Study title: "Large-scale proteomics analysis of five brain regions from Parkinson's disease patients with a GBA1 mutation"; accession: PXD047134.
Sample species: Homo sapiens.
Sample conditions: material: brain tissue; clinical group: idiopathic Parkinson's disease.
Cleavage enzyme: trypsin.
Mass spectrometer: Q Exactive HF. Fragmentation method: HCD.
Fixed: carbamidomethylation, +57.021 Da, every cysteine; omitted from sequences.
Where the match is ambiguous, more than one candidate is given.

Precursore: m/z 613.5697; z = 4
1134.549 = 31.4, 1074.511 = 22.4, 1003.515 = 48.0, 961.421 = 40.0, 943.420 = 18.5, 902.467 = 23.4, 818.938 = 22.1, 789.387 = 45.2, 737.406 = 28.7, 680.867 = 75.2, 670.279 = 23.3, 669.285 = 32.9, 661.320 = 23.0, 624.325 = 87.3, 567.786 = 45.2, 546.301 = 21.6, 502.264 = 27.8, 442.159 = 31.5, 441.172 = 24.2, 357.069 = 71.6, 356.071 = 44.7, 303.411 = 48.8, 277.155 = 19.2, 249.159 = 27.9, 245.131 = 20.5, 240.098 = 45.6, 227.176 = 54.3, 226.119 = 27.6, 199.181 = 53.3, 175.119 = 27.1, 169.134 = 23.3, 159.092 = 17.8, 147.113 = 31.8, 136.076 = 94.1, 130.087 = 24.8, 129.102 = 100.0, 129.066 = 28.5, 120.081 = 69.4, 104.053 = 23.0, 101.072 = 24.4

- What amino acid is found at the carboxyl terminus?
  K, lysine.

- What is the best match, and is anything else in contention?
  #1 QQSDLDKYIILMTLQDRNEK	confident

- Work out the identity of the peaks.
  {"y1-H2O": 129.102, "Imm-Y": 136.076, "y10^2": 624.325, "y11^2": 680.867, "II internal": 227.176, "II-CO internal": 199.181, "y8": 1003.515, "b2-NH3": 240.098, "y9^2": 567.786, "y6": 789.387, "b8-NH3": 961.421, "b6-H2O": 669.285, "y1": 147.113, "b4-NH3": 442.159, "y9": 1134.549, "y12^2": 737.406, "YI-CO internal": 249.159, "y8^2": 502.264, "y1-NH3": 130.087, "a1": 101.072, "b4-H2O": 441.172, "y7": 902.467, "b6-NH3": 670.279, "y5": 661.320, "Imm-M": 104.053, "b9-NH3": 1074.511, "y13^2": 818.938, "y4": 546.301, "LM internal": 245.131, "YI internal": 277.155}

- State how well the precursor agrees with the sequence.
  The m/z should be 613.5692 in theory, so the error is +0.9 ppm.

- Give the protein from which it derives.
  NADP-dependent malic enzyme, mitochondrial (ME3, Q16798), residues 100 to 119.

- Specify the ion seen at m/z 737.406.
  m/z 737.406 is labelled y12^2, which refers to the last 12 residues (IILMTLQDRNEK), charge 2+.

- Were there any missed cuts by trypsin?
  The number of missed sites is 2: after K7 and R17.